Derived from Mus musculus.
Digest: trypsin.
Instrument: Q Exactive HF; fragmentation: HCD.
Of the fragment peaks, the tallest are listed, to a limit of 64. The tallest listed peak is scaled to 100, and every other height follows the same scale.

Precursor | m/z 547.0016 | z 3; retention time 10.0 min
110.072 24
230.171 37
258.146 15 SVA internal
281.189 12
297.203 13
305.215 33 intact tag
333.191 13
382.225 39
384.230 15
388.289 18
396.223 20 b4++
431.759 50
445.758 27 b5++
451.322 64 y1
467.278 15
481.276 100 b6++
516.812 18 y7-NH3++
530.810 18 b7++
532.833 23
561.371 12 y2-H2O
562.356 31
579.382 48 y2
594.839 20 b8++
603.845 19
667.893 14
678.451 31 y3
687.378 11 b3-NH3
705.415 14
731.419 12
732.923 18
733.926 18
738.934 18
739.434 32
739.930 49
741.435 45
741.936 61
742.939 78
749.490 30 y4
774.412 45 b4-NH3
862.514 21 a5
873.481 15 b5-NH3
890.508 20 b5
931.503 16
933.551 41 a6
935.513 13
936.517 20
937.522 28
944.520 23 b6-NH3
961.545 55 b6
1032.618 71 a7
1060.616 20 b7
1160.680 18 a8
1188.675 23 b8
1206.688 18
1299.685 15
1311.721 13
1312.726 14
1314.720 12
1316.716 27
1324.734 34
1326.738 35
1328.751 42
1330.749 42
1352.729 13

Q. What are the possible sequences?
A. {"(tmtpro)-RENSVAVQK(tmtpro)": "very strong, 99%"}

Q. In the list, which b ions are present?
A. b4, b5, b6, b7 and b8.

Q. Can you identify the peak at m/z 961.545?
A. At m/z 961.545: b6, corresponding to the first 6 residues (RENSVA), charge 1+.

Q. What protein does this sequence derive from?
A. Guanylate-binding protein 4 (Gbp4, A4UUI3), residues 327 to 335 (shared; other genes: 5).